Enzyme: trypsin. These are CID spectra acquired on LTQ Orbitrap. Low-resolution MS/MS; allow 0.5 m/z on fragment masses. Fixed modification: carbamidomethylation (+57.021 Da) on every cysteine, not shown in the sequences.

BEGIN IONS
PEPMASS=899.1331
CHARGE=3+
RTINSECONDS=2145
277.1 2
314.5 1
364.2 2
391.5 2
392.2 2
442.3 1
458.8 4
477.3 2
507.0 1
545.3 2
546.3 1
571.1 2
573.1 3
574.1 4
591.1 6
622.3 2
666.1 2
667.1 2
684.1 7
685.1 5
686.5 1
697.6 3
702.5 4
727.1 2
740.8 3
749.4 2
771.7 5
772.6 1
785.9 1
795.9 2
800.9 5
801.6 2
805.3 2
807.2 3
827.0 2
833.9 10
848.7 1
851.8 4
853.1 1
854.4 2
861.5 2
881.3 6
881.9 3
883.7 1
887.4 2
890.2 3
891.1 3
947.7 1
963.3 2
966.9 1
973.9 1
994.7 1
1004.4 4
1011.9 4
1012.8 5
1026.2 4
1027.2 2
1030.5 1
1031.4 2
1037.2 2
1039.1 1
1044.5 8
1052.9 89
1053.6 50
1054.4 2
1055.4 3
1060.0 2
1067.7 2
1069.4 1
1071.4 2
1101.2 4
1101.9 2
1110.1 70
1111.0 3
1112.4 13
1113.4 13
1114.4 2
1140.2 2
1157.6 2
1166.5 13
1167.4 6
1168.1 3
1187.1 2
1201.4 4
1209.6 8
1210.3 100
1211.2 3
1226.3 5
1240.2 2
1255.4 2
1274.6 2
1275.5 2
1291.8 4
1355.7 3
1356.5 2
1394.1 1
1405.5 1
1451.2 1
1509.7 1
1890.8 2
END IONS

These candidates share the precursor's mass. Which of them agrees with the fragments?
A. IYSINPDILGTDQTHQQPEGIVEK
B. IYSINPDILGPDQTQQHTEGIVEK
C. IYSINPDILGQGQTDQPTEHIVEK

Option: A; peptide: IYSINPDILGTDQTHQQPEGIVEK.

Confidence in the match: very strong
Peaks accounted for: 545.3: y5; 697.6: y12++; 702.5: y19+++; 807.2: y22+++; 833.9: y15++; 1004.4: y18++; 1052.9: y19++; 1101.2: y20-H2O++; 1110.1: y20++; 1166.5: y21++; 1210.3: y22++; 1291.8: y23++